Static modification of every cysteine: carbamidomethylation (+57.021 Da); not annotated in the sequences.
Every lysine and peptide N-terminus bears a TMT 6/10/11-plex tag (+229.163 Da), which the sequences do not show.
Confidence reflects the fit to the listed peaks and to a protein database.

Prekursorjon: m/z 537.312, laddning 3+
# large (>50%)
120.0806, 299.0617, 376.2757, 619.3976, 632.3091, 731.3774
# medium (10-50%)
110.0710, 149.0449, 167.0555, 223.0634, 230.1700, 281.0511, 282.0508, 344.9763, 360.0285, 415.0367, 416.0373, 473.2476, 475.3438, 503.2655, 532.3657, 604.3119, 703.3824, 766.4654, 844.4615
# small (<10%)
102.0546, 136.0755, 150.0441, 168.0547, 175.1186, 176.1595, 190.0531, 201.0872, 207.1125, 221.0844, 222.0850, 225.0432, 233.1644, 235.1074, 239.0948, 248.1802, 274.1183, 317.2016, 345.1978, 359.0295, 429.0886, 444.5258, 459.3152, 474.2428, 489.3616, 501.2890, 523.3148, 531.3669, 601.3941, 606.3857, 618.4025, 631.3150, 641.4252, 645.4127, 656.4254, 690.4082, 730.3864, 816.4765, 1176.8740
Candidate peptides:
  SADEVLFSGVK, 99%
Share of listed intensity explained: 55% | Precursor neutral mass: 1608.914 Da
Annotation: 376.2757 -> y1+; 475.3438 -> y2+; 532.3657 -> y3+; 619.3976 -> y4+; 766.4654 -> y5+; 317.2016 -> b1+; 503.2655 -> b3+; 632.3091 -> b4+; 731.3774 -> b5+; 844.4615 -> b6+; 604.3119 -> a4+; 703.3824 -> a5+; 207.1125 -> int(FS-CO); 235.1074 -> int(FS); 102.0546 -> imm(E); 120.0806 -> imm(F); 230.1700 -> intact tag

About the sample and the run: The biological material was derived from Rattus norvegicus. Conditions of this sample: strain: INS-1E; material: cell lysate; medium: Krebs-Ringer bicarbonate HEPES buffer; multiplexed conditions: high glucose 16.7 mM and low glucose 2.5 mM at 5, 30 and 60 min. Peptides were produced with trypsin as the protease. MS/MS acquired on LTQ Orbitrap Elite.